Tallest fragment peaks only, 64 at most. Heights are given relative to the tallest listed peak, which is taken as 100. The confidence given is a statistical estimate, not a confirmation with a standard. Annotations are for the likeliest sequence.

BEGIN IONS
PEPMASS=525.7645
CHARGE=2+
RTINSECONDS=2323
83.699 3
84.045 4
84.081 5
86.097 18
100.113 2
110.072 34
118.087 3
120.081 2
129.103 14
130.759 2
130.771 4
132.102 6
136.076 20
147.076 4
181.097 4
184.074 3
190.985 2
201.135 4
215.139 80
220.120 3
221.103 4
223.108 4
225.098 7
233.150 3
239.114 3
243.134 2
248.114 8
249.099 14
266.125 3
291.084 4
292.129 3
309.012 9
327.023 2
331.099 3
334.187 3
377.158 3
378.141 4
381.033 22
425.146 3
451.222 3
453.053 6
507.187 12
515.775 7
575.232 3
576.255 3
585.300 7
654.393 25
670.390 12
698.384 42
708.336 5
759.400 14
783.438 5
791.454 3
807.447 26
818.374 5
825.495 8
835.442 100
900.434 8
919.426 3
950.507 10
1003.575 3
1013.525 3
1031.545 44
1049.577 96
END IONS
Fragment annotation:
132.102 y1 +I
233.150 y2 +T
239.114 b2 +TH
576.255 b5 +AEH
818.374 b7 +IE
919.426 b8 +T
215.139 y2-H2O
221.103 b2-H2O
84.045 imm(E-H2O)
86.097 imm(L/I)
110.072 imm(H)
Match: THAEHIETI [fairly confident]
PTMs: none
Molecular formula: C45H71N13O16
Calculated monoisotopic mass: 1049.5142 Da
Bonds covered: 4 of 8
Protein: DNA topoisomerase 3-alpha (TOP3A, Q13472)
Observed mass: 1049.514 Da
Order taken from the database: T1-H2, A3-H5, I6-E7

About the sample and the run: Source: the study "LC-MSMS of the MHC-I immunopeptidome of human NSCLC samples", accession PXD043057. This sample is of Homo sapiens origin. Sample conditions: material: lung tumor tissue; clinical group: non-small cell lung carcinoma; extract: MHC class I immunoprecipitation (W6/32), eluted peptides. The workflow contained no protease digestion step. Instrument | orbitrap.